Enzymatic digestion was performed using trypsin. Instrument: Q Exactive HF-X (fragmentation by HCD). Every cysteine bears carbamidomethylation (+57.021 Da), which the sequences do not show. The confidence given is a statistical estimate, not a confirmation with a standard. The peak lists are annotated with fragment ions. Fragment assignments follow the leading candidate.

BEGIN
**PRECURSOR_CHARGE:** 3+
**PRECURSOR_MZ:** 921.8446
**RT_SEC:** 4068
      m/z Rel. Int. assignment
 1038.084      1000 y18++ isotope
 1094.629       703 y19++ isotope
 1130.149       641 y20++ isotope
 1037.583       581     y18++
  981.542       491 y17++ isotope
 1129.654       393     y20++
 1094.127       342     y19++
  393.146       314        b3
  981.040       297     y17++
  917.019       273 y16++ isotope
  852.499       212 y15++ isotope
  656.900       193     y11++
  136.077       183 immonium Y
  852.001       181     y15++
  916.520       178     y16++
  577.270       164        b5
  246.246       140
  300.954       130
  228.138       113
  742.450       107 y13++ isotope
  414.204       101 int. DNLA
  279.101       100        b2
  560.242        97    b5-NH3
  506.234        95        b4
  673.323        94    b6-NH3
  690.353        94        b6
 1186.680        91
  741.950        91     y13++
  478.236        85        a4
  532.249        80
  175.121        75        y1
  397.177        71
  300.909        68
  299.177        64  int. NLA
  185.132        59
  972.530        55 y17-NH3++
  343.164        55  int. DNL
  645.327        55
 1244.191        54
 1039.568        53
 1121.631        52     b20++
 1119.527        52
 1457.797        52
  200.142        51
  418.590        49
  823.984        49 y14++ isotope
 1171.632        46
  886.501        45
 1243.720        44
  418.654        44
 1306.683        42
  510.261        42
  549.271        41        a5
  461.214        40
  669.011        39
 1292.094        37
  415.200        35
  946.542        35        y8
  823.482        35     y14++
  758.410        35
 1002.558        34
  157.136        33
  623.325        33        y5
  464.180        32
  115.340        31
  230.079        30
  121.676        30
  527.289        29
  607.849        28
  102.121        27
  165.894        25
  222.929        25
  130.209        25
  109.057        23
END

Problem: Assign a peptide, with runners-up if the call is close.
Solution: YDNLAILEEGYGIPLRPLLTFAER
Est. probability: 0.99
Could also be: none

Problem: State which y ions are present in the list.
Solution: y1, y5, y8, y11, y13, y14, y15, y16, y17, y18, y19 and y20.